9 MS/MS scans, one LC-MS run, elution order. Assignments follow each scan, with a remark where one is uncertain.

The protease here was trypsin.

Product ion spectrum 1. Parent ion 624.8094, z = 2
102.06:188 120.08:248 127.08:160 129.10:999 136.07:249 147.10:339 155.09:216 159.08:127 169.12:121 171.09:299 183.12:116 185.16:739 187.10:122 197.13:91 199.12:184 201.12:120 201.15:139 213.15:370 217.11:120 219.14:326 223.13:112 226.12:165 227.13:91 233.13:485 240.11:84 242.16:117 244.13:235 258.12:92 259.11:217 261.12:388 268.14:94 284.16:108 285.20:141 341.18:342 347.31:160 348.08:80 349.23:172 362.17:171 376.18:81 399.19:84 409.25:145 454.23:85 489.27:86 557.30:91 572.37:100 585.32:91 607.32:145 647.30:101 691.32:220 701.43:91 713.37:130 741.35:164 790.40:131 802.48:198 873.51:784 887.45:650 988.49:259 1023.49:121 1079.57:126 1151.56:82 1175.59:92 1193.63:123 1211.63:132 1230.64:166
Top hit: PYTPVSDINDK
Estimated confidence: almost certain
Chemical formula: C55H85N13O20 | Residues the ladder does not order: S6-D7, N9-K11
Interpreted peaks:
376.18,y3
489.27,y4
691.32,y6
790.40,y7
887.45,y8
988.49,y9
1151.56,y10
261.12,b2
362.17,b3
233.13,a2
399.19,int(PVSD)
136.07,imm Y

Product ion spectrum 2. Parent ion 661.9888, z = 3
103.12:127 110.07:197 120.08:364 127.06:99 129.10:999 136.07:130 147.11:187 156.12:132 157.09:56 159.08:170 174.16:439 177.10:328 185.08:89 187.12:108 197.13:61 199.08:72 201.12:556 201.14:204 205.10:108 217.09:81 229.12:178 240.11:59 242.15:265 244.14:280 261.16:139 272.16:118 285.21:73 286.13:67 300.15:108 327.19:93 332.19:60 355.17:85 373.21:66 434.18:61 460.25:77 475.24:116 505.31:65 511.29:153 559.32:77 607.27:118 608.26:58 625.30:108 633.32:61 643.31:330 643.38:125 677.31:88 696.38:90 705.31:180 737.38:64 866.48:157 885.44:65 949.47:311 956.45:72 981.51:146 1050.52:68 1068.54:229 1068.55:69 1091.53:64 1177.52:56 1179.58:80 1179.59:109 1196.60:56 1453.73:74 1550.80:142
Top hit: GFDNPSGLQSN[+0.9840]GLHVQGQK
Estimated confidence: almost certain
Chemical formula: C84H130N26O30 | Residues the ladder does not order: G1-F2, D3-N4, S6-L8, G12-L13, G17-K19
Interpreted peaks:
332.19,y3
460.25,y4
559.32,y5
696.38,y6
866.48,y8
981.51,y9
1068.54,y10
1196.60,y11
1453.73,y14
1550.80,y15
205.10,b2
1050.52,y10-H2O
1179.58,y11-NH3
177.10,a2
110.07,imm H
120.08,imm F

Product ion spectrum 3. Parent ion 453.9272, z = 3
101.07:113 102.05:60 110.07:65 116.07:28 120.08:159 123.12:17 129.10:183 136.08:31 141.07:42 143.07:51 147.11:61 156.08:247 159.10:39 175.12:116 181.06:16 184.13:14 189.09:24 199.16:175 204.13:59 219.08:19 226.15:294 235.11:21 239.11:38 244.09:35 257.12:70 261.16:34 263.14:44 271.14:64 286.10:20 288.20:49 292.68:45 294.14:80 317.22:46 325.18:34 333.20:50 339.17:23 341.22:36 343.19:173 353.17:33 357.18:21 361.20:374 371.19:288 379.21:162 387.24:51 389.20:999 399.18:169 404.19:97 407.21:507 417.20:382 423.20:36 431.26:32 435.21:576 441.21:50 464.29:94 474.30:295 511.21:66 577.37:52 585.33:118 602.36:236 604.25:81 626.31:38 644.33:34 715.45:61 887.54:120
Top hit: IINSSEIQSVLR as its M+1 isotope
Estimated confidence: highly likely
Chemical formula: C58H103N17O20 | Residues the ladder does not order: I1-N3, S4-E6, S9-V10
Interpreted peaks:
175.12,y1
288.20,y2
474.30,y4
602.36,y5
715.45,y6
341.22,b3
644.33,b6
585.33,y5-NH3
292.68,y5-H2O++
626.31,b6-H2O
101.07,imm Q

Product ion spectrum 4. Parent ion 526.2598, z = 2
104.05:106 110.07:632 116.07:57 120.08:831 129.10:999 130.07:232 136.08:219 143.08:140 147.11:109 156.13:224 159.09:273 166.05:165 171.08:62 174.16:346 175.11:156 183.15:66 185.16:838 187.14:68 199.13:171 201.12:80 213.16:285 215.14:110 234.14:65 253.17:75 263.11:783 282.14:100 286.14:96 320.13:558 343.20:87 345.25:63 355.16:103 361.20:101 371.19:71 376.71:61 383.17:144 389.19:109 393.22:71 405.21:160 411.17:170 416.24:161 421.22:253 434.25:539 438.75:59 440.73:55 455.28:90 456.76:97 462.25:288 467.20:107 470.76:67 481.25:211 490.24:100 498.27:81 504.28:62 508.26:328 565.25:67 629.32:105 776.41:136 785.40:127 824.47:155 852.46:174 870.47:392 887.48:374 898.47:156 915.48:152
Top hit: VIGDVTFGPM[+15.9949]
Estimated confidence: almost certain
Chemical formula: C47H74N10O15S | Peptide ends: one end was not made by the enzyme | Residues the ladder does not order: V1-I2, G3-T6
Interpreted peaks:
166.05,y1
263.11,y2
320.13,y3
467.20,y4
213.16,b2
286.14,int(IGD)
405.21,int(VTFG)
104.05,imm M
120.08,imm F

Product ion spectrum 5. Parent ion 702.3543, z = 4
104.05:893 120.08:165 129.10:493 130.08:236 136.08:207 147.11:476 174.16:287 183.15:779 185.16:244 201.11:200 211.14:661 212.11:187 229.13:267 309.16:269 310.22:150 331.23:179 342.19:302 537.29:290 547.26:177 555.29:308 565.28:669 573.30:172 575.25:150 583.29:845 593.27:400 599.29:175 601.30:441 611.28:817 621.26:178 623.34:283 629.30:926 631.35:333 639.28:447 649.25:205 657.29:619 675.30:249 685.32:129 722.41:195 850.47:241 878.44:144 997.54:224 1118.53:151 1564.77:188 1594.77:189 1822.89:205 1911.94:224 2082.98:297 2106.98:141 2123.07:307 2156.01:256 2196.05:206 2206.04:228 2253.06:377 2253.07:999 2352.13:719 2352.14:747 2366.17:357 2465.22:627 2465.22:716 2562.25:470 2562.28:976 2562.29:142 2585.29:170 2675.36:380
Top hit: MPLVGLGCWKIP[+15.9949]NEVCAEQVYEAIK
Estimated confidence: less likely
Other possibilities: MPLVGLGCW[+15.9949]KIPNEVCAEQVYEAIK - less likely
Interpreted peaks, taking the likeliest candidate:
147.11,y1
331.23,y3
623.34,y5
722.41,y6
850.47,y7
2196.05,y19
2366.17,y21
2465.22,y22
2675.36,y24
342.19,b3
129.10,y1-H2O
104.05,imm M
136.08,imm Y

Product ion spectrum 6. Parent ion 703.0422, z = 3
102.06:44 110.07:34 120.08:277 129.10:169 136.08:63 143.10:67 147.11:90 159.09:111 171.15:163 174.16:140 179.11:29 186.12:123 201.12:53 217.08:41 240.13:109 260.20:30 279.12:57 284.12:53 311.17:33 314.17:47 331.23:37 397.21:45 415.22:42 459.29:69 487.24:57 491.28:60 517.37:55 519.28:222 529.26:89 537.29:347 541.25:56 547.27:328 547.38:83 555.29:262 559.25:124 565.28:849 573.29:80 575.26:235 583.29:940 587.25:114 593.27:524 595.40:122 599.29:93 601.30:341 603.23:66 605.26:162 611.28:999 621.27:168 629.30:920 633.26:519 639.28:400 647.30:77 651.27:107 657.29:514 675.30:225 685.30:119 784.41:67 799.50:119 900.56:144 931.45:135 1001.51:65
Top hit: VVDTPITEM[+15.9949]GFTGLAVGAALK as its M+1 isotope
Estimated confidence: more likely than not
Other possibilities: VVDTP[+15.9949]ITEMGFTGLAVGAALK as its M+1 isotope - less likely
Interpreted peaks, taking the likeliest candidate:
260.20,y2
331.23,y3
459.29,y5
799.50,y9
900.56,y10
314.17,b3
415.22,b4
129.10,y1-H2O
397.21,b4-H2O
102.06,imm E

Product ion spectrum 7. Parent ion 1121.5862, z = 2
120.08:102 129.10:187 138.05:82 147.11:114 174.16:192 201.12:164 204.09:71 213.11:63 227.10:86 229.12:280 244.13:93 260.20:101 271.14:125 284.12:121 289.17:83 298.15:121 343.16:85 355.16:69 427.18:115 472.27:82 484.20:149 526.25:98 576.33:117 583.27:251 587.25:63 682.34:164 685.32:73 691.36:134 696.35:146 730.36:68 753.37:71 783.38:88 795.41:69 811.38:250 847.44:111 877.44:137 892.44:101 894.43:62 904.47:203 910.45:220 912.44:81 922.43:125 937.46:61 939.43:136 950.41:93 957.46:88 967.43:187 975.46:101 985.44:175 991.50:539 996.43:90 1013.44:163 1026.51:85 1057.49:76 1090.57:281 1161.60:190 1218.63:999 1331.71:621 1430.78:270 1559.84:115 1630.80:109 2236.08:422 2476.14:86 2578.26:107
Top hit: DLVGPEAEVIGAVSGGVDSTVAAK as its M+1 isotope
Estimated confidence: almost certain
Chemical formula: C96H161N25O36 | Residues the ladder does not order: D1-A7, G16-V17, S19-A23
Interpreted peaks:
147.11,y1
576.33,y6
691.36,y7
847.44,y9
904.47,y10
991.50,y11
1090.57,y12
1161.60,y13
1218.63,y14
1331.71,y15
1430.78,y16
1559.84,y17
682.34,b7
811.38,b8
910.45,b9
129.10,y1-H2O
472.27,y5-NH3
892.44,b9-H2O
227.10,int(PE)
244.13,int(VSG)
284.12,int(GPE)
355.16,int(GPEA)
427.18,int(PEAE)
526.25,int(PEAEV)

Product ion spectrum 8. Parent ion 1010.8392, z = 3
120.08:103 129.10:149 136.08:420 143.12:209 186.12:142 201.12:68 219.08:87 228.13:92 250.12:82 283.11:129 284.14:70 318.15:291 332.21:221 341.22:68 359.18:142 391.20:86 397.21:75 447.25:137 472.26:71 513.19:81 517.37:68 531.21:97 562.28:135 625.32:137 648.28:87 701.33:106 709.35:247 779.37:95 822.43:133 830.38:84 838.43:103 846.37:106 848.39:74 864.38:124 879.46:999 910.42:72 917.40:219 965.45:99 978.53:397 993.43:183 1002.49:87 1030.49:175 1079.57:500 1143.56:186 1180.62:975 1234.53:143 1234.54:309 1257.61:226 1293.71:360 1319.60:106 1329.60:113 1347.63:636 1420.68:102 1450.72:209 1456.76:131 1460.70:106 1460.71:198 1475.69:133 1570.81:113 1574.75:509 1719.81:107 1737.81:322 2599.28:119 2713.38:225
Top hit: VW[+31.9898]LSFTHDTDILNYLTTVGLFDDGKK
Estimated confidence: highly likely
Chemical formula: C139H208N32O44 | Residues the ladder does not order: V1-W2, L3-D10, D23-K26
Interpreted peaks:
447.25,y4
562.28,y5
709.35,y6
822.43,y7
879.46,y8
978.53,y9
1079.57,y10
1180.62,y11
1293.71,y12
1456.76,y13
1570.81,y14
2713.38,y24
318.15,b2
1234.54,b10
1347.63,b11
1460.70,b12
1574.75,b13
1737.81,b14
129.10,y1-H2O
1329.60,b11-H2O
779.37,b13-NH3++
1719.81,b14-H2O
186.12,int(GK)
201.12,int(LS)
228.13,int(LN)
341.22,int(ILN)
391.20,int(LNY)
120.08,imm F
136.08,imm Y

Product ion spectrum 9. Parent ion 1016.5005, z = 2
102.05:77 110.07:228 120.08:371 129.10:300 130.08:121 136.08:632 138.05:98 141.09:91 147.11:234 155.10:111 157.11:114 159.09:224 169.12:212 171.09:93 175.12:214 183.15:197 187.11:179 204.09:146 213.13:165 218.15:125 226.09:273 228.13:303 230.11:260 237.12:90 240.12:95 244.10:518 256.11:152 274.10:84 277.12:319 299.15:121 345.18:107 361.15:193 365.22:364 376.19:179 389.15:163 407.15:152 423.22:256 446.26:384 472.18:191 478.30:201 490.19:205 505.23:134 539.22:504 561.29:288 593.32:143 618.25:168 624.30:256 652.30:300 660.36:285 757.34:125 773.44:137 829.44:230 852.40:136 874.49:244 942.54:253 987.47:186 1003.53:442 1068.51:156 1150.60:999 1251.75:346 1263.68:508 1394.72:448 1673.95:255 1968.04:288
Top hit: ENYTQMIFETIVDGEIK as its M+2 isotope
Estimated confidence: almost certain
Chemical formula: C90H140N20O31S | Residues the ladder does not order: E1-Y3, T4-Q5, G14-I16
Interpreted peaks:
147.11,y1
446.26,y4
561.29,y5
660.36,y6
773.44,y7
874.49,y8
1003.53,y9
1150.60,y10
1263.68,y11
1394.72,y12
407.15,b3
129.10,y1-H2O
389.15,b3-H2O
490.19,b4-H2O
618.25,b5-H2O
361.15,int(TQM)
120.08,imm F
136.08,imm Y